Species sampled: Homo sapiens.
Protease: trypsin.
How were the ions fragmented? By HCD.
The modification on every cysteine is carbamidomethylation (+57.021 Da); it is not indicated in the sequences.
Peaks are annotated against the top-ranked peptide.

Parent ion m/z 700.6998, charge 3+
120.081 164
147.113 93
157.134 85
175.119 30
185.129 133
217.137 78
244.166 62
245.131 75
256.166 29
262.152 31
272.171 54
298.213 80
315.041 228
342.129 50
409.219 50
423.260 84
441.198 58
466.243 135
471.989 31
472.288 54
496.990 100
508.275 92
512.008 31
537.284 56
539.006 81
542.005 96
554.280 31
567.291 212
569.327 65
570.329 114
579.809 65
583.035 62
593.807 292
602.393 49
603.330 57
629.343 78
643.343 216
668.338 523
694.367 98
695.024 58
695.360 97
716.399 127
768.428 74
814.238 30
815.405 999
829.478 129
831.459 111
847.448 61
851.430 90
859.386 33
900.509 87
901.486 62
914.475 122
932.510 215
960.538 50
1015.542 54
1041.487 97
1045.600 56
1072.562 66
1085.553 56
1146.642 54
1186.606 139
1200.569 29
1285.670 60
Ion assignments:
815.405	y7
668.338	y6
593.807	b11++
643.343	b12++
567.291	y5
120.081	immonium F
1186.606	b11
466.243	y4
185.129	internal AI
829.478	b7
716.399	b6
914.475	y8
695.360	p-NH3+++ M+1
508.275	b9++
900.509	b8
157.134	internal AI-CO
1072.562	b10
569.327	b5
1285.670	b12
695.024	p-NH3+++
1015.542	b9
409.219	y3
262.152	y2
175.119	y1
1200.569	y11
Matches:
1. PMRAIFLADGNVFTTGFSR (confident, 99%)
Mods: none; Theoretical neutral mass: 2099.0622 Da; Share of listed intensity explained: 58%; Backbone bonds with an ion: 14 of 18; Order not shown by the fragments: P1-I5